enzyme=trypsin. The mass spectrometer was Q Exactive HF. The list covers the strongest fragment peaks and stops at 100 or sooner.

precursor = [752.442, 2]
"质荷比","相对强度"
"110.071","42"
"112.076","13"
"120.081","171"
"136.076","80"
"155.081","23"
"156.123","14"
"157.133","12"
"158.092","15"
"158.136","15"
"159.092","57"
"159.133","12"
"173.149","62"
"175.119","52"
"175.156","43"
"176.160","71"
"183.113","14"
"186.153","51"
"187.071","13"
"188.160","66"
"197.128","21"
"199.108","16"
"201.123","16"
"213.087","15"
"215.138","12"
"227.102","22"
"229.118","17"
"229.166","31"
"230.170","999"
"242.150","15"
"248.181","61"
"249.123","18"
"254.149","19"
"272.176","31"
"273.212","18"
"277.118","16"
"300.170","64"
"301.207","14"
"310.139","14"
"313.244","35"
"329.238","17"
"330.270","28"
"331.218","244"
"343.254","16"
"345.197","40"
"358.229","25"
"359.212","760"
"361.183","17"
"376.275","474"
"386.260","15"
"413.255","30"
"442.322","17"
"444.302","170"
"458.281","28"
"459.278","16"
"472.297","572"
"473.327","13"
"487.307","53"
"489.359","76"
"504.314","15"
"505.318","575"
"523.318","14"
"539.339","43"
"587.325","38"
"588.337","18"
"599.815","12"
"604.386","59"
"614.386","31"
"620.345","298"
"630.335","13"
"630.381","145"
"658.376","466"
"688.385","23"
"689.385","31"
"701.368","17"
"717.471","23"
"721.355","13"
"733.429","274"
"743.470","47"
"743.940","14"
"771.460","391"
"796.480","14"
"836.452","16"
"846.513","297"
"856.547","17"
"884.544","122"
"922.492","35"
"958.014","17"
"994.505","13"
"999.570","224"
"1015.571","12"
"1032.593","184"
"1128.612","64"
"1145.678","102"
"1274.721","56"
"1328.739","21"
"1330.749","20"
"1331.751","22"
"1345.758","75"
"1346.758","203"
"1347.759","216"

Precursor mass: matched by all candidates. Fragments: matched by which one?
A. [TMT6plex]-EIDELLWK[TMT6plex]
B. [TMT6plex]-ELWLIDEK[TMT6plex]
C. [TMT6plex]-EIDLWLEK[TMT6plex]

Select B ([TMT6plex]-ELWLIDEK[TMT6plex]).

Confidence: 0.99
Fragment ions: 159.092 = imm(W); 201.123 = internal ID-CO; 229.118 = internal ID; 230.170 = whole tag; 272.176 = internal LW-CO; 300.170 = internal LW; 331.218 = a1; 359.212 = b1; 376.275 = y1; 413.255 = internal LWL; 444.302 = a2; 472.297 = b2; 487.307 = y2-H2O; 505.318 = y2; 620.345 = y3; 630.381 = a3; 658.376 = b3; 733.429 = y4; 743.470 = a4; 771.460 = b4; 846.513 = y5; 856.547 = a5; 884.544 = b5; 999.570 = b6; 1015.571 = y6-NH3; 1032.593 = y6; 1128.612 = b7; 1145.678 = y7
Apparently also in the isolation window: [TMT6plex]-DIENQTVLK[TMT6plex]DNDAVFEIDIK[TMT6plex] [z=4] - 458.281 = b2; 489.359 = y2; 587.325 = b3; 604.386 = y3; 701.368 = b4; 717.471 = y4